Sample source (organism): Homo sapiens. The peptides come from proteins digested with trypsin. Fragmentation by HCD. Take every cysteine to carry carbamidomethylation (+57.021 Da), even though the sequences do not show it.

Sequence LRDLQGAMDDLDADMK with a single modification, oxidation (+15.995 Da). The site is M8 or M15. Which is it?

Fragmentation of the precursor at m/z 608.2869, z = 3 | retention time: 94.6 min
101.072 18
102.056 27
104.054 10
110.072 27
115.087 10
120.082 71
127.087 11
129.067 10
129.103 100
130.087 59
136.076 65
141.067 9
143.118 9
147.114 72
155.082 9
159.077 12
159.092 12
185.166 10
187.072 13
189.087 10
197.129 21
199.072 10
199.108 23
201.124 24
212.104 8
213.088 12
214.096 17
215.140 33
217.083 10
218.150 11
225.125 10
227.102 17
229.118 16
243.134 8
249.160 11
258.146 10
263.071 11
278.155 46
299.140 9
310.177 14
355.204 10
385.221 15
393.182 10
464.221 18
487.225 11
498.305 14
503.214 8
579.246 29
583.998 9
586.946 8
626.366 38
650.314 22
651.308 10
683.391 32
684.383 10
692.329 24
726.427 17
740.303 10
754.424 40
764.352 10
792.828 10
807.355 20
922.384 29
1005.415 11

The assignment to M8 agrees with y2 at 278.155, y5 at 579.246 and y8 at 922.384, while the assignment to M15 does not. Site: M8. Peptide: LRDLQGAM[Oxidation]DDLDADMK.

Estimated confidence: 0.99
Fragment matches: 101.072 is Imm-Q, 104.054 is Imm-M, 127.087 is b2-NH3++, 129.103 is y1-H2O, 130.087 is y1-NH3, 147.114 is y1, 278.155 is y2, 385.221 is b3, 393.182 is y3, 464.221 is y4, 498.305 is b4, 579.246 is y5, 626.366 is b5, 683.391 is b6, 692.329 is y6, 726.427 is a7, 754.424 is b7, 764.352 is b14-H2O++, 807.355 is y7, 922.384 is y8